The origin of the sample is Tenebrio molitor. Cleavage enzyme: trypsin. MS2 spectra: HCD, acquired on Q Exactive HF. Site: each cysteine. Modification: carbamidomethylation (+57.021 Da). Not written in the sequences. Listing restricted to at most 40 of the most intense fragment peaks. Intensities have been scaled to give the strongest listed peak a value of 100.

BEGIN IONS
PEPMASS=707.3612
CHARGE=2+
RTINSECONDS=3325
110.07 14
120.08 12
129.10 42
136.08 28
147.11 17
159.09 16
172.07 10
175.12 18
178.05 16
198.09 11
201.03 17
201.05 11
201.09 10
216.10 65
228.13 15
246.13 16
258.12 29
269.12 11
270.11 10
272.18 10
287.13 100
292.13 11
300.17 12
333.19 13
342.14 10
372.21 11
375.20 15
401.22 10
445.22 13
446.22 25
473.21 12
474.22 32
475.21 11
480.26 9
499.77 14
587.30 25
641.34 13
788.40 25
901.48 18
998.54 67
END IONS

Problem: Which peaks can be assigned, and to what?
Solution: imm H (110.07) | imm F (120.08) | y1 (175.12) | b2 (201.09) | b3-H2O (270.11) | y2-NH3 (287.13) | y8++ (499.77) | y5 (641.34) | y6 (788.40) | y7 (901.48) | y8 (998.54)

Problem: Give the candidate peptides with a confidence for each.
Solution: EASQPLFSHLER - 99%

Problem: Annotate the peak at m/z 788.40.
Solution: m/z 788.40 represents y6, namely the last 6 residues (FSHLER), charge 1+.

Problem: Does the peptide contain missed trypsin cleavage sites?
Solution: None were missed.

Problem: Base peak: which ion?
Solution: m/z 287.13 corresponds to y2-NH3, i.e. the last 2 residues (ER), charge 1+ after loss of ammonia.